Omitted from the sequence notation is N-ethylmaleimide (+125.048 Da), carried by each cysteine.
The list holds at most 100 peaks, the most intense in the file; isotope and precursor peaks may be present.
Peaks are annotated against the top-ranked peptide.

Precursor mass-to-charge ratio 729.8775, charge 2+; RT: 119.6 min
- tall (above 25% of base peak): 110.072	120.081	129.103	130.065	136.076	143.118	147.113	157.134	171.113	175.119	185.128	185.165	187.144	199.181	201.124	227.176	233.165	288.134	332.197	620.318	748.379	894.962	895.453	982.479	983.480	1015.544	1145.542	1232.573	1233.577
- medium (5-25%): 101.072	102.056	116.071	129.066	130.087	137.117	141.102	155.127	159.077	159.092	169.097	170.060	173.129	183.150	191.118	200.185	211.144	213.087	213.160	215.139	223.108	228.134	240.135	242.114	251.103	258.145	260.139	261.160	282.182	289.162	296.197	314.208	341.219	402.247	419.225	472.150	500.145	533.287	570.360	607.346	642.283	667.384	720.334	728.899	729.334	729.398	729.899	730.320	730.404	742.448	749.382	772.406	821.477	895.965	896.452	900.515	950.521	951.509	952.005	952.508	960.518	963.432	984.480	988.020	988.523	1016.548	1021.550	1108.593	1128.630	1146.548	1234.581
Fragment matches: 101.072 imm Q; 120.081 imm F; 136.076 imm Y; 175.119 y1; 199.181 a2; 200.185 a2 M+1; 227.176 b2; 289.162 y2; 296.197 b3-18; 314.208 b3; 402.247 y3; 533.287 y4; 620.318 y5; 748.379 y6; 749.382 y6 M+1; 895.453 y7; 896.452 y7 M+1; 982.479 y8; 983.480 y8 M+1; 984.480 y8 M+2; 1145.542 y9; 1146.548 y9 M+1; 1232.573 y10; 1233.577 y10 M+1; 1234.581 y10 M+2
Peptide candidates:
1. LLSYSFQSMLNR | firm, 99%
Elemental formula: C65H103N17O19S
Mass error: +4.6 ppm
From protein: Augmin complex subunit dgt3 (dgt3, Q9W2P0)
Protein positions: 435-446
Measured neutral mass: 1457.740 Da
Order not fixed by the main ion series: none
Probable second peptide in the scan: AIFIDGTPLLSANK, charge 2, m/z 730.41; its peaks: 147.113 y1; 185.128 b2; 332.197 b3; 419.225 y4; 742.448 y7; 900.515 y9; 1015.544 y10; 1128.630 b11

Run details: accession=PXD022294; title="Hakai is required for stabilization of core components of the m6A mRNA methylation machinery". The sample was sourced from Drosophila melanogaster. Conditions of this sample: strain: S2R+; material: cells; silac mix: Hakai knockdown (heavy) vs lacZ control knockdown (light), forward. Proteins were digested with trypsin. Recorded with HCD fragmentation (instrument: Q Exactive Plus).